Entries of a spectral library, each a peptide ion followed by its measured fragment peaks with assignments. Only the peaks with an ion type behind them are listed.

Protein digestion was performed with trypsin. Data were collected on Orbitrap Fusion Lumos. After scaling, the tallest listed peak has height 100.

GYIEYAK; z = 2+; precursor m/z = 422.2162
129.102 17 <y1-18>
130.086 8 <y1-17>
136.076 78 <immonium Y>
147.113 22 <y1>
193.097 100 <a2>
200.140 5 <y2-18>
201.124 1 <y2-17>
207.113 3 <internal-YA-28>
215.140 10 <internal-IE-28>
218.150 29 <y2>
221.093 10 <b2>
235.108 3 <internal-YA>
243.134 30 <internal-IE>
265.119 7 <internal-EY-28>
275.103 2 <internal-EY-18>
293.114 6 <internal-EY>
346.140 1 <internal-EYA-18>
364.151 2 <internal-EYA>
381.214 36 <y3>
406.198 15 <internal-YIE>
477.235 3 <internal-IEYA>
492.247 19 <y4-18>
510.257 33 <y4>
623.341 43 <y5>
ID confidence: 99%